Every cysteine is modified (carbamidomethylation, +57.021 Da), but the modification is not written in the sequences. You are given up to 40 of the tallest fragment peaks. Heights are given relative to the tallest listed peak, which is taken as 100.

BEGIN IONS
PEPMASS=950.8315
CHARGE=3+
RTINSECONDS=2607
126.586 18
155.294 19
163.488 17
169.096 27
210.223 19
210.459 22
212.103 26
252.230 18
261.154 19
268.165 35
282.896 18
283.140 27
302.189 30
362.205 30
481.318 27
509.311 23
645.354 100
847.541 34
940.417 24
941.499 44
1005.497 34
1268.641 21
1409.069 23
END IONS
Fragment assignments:
- y2 +NK, 261.15
- y3 +T, 362.21
- y6 +PSV, 645.35
- b2 +AP, 169.10
- b3 +V, 268.17
- b9, 847.54
- y9-H2O, 941.50
Ranked matches:
#1 APVVKPAIAPGPENSSTTSSNSLPSVTNK - 0.60

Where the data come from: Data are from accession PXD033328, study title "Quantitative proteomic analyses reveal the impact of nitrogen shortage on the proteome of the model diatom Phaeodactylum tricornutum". The sample material stems from Phaeodactylum tricornutum. 20 µg protein stacked in NuPAGE gel, in-gel trypsin digestion, tip-based strong cation exchange into 4 fractions, C18 desalting; nanoLC (Reprosil C18, 140 min gradient) on Q Exactive HF, data-dependent MS/MS. Conditions of this sample: strain: Pt1 CCMP2561; material: cells; time: 7 days. Digested with trypsin. Instrument: Q Exactive HF, HCD.